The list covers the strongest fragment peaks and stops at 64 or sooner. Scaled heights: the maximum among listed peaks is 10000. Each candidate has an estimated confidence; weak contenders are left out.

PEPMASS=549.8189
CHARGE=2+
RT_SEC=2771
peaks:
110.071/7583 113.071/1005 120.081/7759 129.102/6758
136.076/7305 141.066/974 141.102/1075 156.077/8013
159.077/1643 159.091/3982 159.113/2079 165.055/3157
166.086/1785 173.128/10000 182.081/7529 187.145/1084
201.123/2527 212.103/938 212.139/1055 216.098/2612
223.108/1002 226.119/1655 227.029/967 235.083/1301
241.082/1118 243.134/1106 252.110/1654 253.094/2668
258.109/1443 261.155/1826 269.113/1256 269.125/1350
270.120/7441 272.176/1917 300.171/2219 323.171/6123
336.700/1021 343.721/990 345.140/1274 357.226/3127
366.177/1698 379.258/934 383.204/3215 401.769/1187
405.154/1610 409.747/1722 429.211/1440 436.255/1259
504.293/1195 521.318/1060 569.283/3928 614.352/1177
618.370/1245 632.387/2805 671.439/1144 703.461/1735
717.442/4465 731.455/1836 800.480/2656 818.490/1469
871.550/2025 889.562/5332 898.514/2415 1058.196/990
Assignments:
mz,ion
182.081,y1 +Y
898.514,y7
201.123,b2 +SL
504.293,b4 +FR
632.387,b5 +K
731.455,b6 +V
818.490,b7 +S
409.747,b7++
357.226,b6-H2O++
800.480,b7-H2O
173.128,a2
703.461,a6
120.081,F immonium
136.076,Y immonium
ID: SLFRKVSVY - 0.99
Mods: none
Elemental formula: C52H83N13O13
Calculated mass: 1097.6233 Da
Precursor mass error: -0.1 ppm
Share of listed intensity explained: 32%
Cleavages seen: 6 of 8
From protein: Ubiquitin carboxyl-terminal hydrolase 28 (USP28, Q96RU2)
Residues: 893-901

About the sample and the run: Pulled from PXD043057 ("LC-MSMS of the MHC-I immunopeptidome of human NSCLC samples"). The sample analysed here came from Homo sapiens. Conditions of this sample: material: lung tumor tissue; clinical group: non-small cell lung carcinoma; extract: MHC class I immunoprecipitation (W6/32), eluted peptides. No enzymatic digestion preceded the measurement of these peptides. Source instrument: orbitrap.